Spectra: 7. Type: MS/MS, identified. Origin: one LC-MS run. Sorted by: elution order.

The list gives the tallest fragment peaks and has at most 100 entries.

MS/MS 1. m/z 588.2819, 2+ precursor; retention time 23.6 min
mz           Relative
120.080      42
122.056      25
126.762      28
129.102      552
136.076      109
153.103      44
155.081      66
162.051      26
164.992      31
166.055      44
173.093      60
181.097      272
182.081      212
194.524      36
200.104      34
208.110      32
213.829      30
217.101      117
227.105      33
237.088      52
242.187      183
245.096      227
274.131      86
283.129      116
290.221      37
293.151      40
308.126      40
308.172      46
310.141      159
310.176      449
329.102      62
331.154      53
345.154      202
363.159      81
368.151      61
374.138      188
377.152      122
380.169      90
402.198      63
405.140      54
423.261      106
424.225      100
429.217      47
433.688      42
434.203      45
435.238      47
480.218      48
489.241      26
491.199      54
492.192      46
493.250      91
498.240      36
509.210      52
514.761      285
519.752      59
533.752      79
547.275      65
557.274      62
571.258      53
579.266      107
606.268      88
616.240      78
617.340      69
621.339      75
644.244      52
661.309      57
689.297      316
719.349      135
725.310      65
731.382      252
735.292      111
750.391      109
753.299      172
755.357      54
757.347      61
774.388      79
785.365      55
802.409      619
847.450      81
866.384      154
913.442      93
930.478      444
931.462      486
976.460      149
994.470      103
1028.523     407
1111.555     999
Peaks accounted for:
mz,ion
931.46,y8
310.18,y2
930.48,b9-CH4SO
1028.52,y9
689.30,b7-CH4SO
514.76,y9++
181.10,b2-CH4SO
731.38,y6
245.10,b2
182.08,y1
374.14,b3
242.19,int(LK)
753.30,b7
310.14,b3-CH4SO
866.38,b8
976.46,b9-H2O
377.15,b7++
217.10,a2
735.29,b7-H2O
136.08,Y immonium
579.27,prec-H2O++
423.26,y3
994.47,b9
913.44,y8-H2O
380.17,int(ANGH)
616.24,b6
617.34,y5
368.15,b7-H2O++
308.17,int(GHL)
433.69,b8++
293.15,y2-NH3
227.11,int(PE)
Candidate: M(ox)PEANGHLKY - confident

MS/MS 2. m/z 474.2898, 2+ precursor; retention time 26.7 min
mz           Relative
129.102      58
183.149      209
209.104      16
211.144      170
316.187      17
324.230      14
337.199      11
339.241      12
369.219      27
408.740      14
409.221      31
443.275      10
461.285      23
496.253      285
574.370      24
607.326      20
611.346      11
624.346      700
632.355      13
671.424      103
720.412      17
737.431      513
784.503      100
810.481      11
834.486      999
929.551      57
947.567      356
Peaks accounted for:
mz,ion
834.49,y7
624.35,y5
737.43,y6
947.57,prec
496.25,y4
183.15,a2
211.14,b2
409.22,y3
369.22,y6++
607.33,y5-NH3
720.41,y6-NH3
408.74,y7-H2O++
324.23,b3
339.24,int(PIK)
443.28,int(KSAR)
Candidate: LPIKSARY - confident

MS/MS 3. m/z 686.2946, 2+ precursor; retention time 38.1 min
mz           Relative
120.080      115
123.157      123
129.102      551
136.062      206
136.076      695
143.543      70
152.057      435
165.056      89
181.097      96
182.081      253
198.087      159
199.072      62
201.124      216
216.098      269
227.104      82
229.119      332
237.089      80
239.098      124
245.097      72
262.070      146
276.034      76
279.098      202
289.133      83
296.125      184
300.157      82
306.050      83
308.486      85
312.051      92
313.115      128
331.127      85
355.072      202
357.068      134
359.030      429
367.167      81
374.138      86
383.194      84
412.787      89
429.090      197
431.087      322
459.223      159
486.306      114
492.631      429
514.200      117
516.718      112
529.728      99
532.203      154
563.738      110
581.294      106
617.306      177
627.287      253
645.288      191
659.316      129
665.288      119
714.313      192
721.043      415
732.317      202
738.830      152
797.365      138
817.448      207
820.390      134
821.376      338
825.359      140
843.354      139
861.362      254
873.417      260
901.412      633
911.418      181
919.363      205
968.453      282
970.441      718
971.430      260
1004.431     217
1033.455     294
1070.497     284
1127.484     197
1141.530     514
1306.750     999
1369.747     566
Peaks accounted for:
mz,ion
136.08,Y immonium
861.36,b8
627.29,b6-H2O
182.08,y1
279.10,y2-NH3
732.32,b7
1127.48,y10
714.31,b7-H2O
645.29,b6
296.13,y2
532.20,b5
843.35,b8-H2O
797.37,b8-CH4SO
514.20,b5-H2O
581.29,b6-CH4SO
181.10,b2-CH4SO
374.14,b3
245.10,b2
Candidate: M(ox)PEGTISENTNY - confident

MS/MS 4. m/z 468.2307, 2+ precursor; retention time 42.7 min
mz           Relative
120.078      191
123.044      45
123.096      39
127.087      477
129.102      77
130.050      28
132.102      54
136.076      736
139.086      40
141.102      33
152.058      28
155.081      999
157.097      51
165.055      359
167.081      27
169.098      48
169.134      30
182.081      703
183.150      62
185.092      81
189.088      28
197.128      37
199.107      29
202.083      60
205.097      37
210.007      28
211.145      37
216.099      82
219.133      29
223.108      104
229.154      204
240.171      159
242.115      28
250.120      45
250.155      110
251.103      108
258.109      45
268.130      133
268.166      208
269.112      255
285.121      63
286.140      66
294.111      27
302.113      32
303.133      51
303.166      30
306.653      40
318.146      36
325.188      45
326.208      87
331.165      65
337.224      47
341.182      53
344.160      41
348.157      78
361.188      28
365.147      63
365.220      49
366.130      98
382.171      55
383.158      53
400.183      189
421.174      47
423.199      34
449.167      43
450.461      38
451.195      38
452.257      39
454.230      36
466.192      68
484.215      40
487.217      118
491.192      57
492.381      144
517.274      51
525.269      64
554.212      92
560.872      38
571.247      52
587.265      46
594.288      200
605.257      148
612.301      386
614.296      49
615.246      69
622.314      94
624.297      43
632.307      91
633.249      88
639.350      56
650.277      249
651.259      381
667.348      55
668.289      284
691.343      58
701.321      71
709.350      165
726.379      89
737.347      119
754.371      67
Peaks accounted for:
mz,ion
155.08,b2
136.08,Y immonium
182.08,y1
127.09,a2
651.26,y6-NH3
668.29,y6
269.11,y2
650.28,y6-H2O
268.17,b3
400.18,int(PSTN)
240.17,a3
268.13,int(PST-H2O)
737.35,b8-NH3
487.22,int(PSTNS)
250.16,b3-H2O
251.10,y2-H2O
366.13,y3-NH3
554.21,y5-NH3
726.38,a8
216.10,int(TN)
185.09,int(PS)
466.19,y4-H2O
754.37,b8
286.14,int(PST)
285.12,int(STN-H2O)
365.15,y3-H2O
183.15,int(PL-CO)
202.08,int(NS)
639.35,a7
667.35,b7
383.16,y3
157.10,int(PS-CO)
303.13,int(STN)
365.22,b4
337.22,a4
452.26,b5
211.15,int(PL)
189.09,int(ST)
167.08,int(PS-H2O)
Candidate: GPLPSTNSY - confident

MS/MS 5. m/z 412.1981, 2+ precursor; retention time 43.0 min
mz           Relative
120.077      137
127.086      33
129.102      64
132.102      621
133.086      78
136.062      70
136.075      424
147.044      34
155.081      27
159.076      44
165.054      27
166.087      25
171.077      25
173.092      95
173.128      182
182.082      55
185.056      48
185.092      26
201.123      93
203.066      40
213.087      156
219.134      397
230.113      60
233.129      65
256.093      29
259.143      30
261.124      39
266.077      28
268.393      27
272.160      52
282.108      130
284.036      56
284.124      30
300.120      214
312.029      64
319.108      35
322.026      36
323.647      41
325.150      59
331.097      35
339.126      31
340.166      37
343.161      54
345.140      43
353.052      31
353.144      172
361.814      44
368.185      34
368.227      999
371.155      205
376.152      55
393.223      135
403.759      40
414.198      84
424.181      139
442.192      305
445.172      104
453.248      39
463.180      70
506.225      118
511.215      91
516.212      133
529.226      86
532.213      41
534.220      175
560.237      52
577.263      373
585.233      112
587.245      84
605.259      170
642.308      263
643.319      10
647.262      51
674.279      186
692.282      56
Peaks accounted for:
mz,ion
132.10,y1
136.08,Y immonium
219.13,y2
577.26,a6
442.19,int(PDSAA)
642.31,y7-H2O
300.12,int(PDS)
371.16,int(PDSA)
674.28,b7-H2O
534.22,b5
605.26,b6
516.21,b5-H2O
282.11,int(PDS-H2O)
506.23,a5
445.17,b4-H2O
201.12,y2-H2O
529.23,int(PDSAAS)
587.25,b6-H2O
463.18,b4
233.13,a2
230.11,int(SAA)
692.28,b7
376.15,b3
272.16,y3-H2O
345.14,int(DSAA)
261.12,b2
Candidate: YPDSAASL - confident

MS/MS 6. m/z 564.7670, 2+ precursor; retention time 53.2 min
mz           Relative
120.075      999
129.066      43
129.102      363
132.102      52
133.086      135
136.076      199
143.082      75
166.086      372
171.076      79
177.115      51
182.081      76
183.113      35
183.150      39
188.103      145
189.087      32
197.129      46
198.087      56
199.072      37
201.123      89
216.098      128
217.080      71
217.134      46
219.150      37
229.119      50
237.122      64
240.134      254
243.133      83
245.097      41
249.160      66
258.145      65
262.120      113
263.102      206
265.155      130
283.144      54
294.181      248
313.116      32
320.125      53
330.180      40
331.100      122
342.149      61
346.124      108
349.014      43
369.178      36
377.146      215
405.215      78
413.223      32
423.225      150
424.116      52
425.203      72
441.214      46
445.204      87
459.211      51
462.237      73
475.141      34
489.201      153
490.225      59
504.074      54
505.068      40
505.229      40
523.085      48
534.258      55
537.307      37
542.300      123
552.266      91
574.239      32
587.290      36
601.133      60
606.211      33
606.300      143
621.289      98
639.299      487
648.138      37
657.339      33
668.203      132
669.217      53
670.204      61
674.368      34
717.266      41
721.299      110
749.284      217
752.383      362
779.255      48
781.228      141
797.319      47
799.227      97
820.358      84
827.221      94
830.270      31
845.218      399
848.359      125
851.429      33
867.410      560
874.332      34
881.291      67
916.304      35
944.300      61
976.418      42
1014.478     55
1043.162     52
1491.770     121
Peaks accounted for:
mz,ion
867.41,y7
639.30,y5
166.09,y1
752.38,y6
294.18,y2
377.15,b4
423.23,y3
262.12,b3
346.12,int(SEE)
621.29,y5-H2O
552.27,y4
405.22,y3-H2O
462.24,a5
425.20,y7-H2O++
490.23,b5
534.26,y4-H2O
1014.48,y8
320.13,int(GFD)
459.21,int(LSEE)
Candidate: GGFDLSEEKF - confident

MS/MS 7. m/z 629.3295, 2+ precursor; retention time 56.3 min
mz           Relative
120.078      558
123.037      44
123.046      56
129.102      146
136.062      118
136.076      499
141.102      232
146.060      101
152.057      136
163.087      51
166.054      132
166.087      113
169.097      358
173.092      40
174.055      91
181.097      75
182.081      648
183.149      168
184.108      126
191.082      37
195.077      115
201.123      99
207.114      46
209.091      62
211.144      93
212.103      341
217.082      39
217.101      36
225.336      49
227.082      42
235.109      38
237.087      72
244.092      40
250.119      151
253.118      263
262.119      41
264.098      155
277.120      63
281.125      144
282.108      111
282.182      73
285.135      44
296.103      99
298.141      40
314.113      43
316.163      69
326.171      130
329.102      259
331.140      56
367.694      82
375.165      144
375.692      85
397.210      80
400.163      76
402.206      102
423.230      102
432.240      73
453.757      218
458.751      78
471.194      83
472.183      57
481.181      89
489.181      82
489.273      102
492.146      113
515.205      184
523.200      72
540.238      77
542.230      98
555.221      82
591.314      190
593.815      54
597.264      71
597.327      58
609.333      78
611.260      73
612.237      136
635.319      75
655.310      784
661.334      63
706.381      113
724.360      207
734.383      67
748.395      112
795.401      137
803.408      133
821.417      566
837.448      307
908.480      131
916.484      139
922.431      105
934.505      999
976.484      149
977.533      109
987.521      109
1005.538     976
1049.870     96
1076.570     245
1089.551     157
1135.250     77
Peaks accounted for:
mz,ion
934.51,b9
1005.54,b10
182.08,y1
821.42,b8
136.08,Y immonium
169.10,b2
253.12,y2
1076.57,b11
141.10,a2
183.15,int(PL-CO)
1089.55,y10
976.48,y9
916.48,b9-H2O
803.41,b8-H2O
326.17,int(PLD)
987.52,b10-H2O
402.21,b8-H2O++
201.12,int(SI)
211.14,int(PL)
367.69,b7++
397.21,b4
458.75,b9-H2O++
282.18,b3
734.38,b7
661.33,y6
597.33,b6
593.82,y11++
235.11,y2-H2O
Candidate: APLDSIHSLAAY - confident

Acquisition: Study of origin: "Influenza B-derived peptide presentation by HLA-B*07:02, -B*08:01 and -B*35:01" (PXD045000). Species of origin: Homo sapiens. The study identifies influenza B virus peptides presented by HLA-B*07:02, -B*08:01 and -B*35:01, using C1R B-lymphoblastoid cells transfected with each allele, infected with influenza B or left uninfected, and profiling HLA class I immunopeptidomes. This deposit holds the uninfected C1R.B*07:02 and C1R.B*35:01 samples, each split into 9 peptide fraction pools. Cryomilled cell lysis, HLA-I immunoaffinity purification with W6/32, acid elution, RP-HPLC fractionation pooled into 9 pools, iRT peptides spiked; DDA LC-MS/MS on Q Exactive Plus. Experimental condition: strain: C1R.B*35:01; material: B-lymphoblastoid cells; genotype: transfected with HLA-B*35:01; treatment: uninfected; extract: HLA class I peptides immunopurified with W6/32 antibody; fraction: pool 2. Take into account that no protease digestion was applied to these peptides.